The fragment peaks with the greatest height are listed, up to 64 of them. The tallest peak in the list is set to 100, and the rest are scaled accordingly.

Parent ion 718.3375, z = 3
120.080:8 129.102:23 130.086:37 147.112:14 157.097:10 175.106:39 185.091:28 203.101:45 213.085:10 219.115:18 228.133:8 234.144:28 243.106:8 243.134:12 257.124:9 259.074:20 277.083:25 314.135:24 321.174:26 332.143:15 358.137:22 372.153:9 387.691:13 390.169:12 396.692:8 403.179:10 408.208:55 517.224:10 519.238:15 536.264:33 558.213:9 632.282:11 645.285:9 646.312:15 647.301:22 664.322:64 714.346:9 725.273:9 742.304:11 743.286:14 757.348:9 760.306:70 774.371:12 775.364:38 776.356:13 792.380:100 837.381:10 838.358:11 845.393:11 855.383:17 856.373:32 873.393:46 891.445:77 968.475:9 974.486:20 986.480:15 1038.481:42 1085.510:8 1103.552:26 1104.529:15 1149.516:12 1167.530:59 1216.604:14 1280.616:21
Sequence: TTEANQDIIEM[Oxidation]VQQQSSSK
Confidence: very high
Lower-ranked matches: none found
Chemical formula: C86H145N25O37S
Calculated mass: 2151.9954 Da
Mass error: -2.2 ppm
Intensity explained: 87%
Bond coverage: 17 of 18
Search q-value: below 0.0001
Protein: HTH OST-type domain-containing protein (lotr-1, A5Z2T6)
Position in protein: 112-130
Observed mass: 2151.991 Da
Order taken from the database: none
Peak labels: {"129.102": "y_1-H2O", "130.086": "y_1-NH3", "147.112": "y_1", "175.106": "a_2", "185.091": "b_2-H2O", "203.101": "b_2", "228.133": "int(VQ)", "234.144": "y_2", "243.106": "int(NQ)", "243.134": "int(IE)", "257.124": "int(QQ)", "259.074": "int(EM[Oxidation]-H2O)", "277.083": "int(EM[Oxidation])", "314.135": "b_3-H2O", "321.174": "y_3", "332.143": "b_3", "358.137": "int(NQD)", "387.691": "y_7-H2O 2+", "390.169": "int(IEM[Oxidation])", "396.692": "y_7 2+", "403.179": "b_4", "408.208": "y_4", "517.224": "b_5", "519.238": "y_5-NH3", "536.264": "y_5", "645.285": "b_6", "646.312": "y_6-H2O", "647.301": "y_6-NH3", "664.322": "y_6", "742.304": "b_7-H2O", "743.286": "b_7-NH3", "760.306": "b_7", "774.371": "y_7-H2O", "775.364": "y_7-NH3", "792.380": "y_7", "845.393": "a_8", "855.383": "b_8-H2O", "856.373": "b_8-NH3", "873.393": "b_8", "891.445": "y_8", "968.475": "b_9-H2O", "974.486": "y_9-CH4SO", "986.480": "b_9", "1038.481": "y_9", "1149.516": "y_10-H2O", "1167.530": "y_10", "1216.604": "y_11-CH4SO", "1280.616": "y_11"}

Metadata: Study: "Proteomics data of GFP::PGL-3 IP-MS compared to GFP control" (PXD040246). The sample under study is from Caenorhabditis elegans. Recorded for this sample: material: embryos; treatment: heat stress (26 °C); extract: GFP-Trap immunoprecipitation. Digest: trypsin. The peptide ions were fragmented by HCD; the mass spectrometer was Orbitrap Exploris 480.